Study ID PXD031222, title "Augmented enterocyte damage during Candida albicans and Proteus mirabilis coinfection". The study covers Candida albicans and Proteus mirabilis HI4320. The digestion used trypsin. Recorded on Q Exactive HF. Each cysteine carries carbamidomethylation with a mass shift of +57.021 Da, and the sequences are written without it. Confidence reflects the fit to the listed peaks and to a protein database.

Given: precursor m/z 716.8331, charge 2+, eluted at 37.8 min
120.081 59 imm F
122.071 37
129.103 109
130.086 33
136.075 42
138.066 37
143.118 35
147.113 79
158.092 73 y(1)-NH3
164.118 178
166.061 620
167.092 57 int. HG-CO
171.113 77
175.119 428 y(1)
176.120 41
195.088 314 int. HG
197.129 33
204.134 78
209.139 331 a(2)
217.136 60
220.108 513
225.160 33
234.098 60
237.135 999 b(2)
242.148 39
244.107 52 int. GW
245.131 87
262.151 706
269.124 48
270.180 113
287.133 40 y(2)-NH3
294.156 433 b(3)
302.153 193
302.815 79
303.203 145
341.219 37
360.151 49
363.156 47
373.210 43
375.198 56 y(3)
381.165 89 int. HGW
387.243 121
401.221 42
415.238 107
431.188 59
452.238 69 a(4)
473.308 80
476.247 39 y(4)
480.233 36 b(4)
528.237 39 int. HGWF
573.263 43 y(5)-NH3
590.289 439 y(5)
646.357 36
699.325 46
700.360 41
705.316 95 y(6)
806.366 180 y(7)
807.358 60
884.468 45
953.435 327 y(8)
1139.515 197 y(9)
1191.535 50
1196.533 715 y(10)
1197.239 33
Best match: VHGWFTDNTAER - 99%
Molecular formula: C63H89N19O20; Monoisotopic mass: 1431.6531 Da; Mass error: -1.0 ppm; From protein: Transketolase (tktA, B4EUH6); Location: 193-204; Measured neutral mass: 1431.652 Da; Order not shown by the fragments: V1-H2, A10-E11